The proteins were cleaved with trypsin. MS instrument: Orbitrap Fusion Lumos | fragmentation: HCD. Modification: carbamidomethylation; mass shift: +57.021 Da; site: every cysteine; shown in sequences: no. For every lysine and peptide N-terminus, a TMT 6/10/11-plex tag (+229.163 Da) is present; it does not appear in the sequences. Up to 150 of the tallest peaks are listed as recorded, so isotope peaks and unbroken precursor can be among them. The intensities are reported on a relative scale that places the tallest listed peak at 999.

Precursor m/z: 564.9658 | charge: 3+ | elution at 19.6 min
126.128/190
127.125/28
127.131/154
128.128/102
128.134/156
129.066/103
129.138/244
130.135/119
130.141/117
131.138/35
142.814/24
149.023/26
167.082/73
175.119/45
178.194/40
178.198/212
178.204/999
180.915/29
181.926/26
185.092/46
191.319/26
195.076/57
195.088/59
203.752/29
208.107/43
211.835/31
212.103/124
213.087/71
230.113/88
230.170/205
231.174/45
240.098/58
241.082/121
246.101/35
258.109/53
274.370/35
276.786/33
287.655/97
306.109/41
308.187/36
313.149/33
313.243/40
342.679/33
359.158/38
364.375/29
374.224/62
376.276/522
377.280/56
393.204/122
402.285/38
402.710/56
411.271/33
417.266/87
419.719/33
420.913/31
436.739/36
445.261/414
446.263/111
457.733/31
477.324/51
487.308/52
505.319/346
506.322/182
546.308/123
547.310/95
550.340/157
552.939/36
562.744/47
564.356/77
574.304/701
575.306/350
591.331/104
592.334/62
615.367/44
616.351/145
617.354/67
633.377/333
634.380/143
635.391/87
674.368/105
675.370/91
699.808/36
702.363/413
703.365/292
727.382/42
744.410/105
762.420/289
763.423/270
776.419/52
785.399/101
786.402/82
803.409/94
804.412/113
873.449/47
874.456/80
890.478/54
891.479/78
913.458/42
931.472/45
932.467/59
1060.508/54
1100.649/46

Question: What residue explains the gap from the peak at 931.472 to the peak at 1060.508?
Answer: Subtraction gives 129.036, which matches the residue mass of glutamate (E) (129.043).

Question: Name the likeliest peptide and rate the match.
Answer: GSAEQTQEQEK (confidence 99%)

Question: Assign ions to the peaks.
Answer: 126.13 -> reporter, 127.13 -> reporter, 127.13 -> reporter, 128.13 -> reporter, 128.13 -> reporter, 129.14 -> reporter, 130.14 -> reporter, 130.14 -> reporter, 131.14 -> reporter, 212.10 -> internal-QT-H2O, 230.11 -> internal-QT, 230.17 -> whole tag, 231.17 -> whole tag isotope, 240.10 -> internal-EQ-H2O, 258.11 -> internal-EQ, 308.19 -> y3-H2O++, 359.16 -> internal-EQT, 374.22 -> b2, 376.28 -> y1, 377.28 -> y1 isotope, 417.27 -> a3, 436.74 -> y5-H2O++, 445.26 -> b3, 446.26 -> b3 isotope, 487.31 -> y2-H2O, 505.32 -> y2, 506.32 -> y2 isotope, 546.31 -> a4, 574.30 -> b4, 575.31 -> b4 isotope, 615.37 -> y3-H2O, 616.35 -> y3-NH3, 617.35 -> y3-NH3 isotope, 633.38 -> y3, 634.38 -> y3 isotope, 674.37 -> a5, 675.37 -> a5 isotope, 702.36 -> b5, 703.37 -> b5 isotope, 744.41 -> y4-H2O, 762.42 -> y4, 763.42 -> y4 isotope, 785.40 -> b6-H2O, 786.40 -> b6-H2O isotope, 803.41 -> b6, 873.45 -> y5-NH3, 890.48 -> y5, 913.46 -> b7-H2O, 931.47 -> b7, 1060.51 -> b8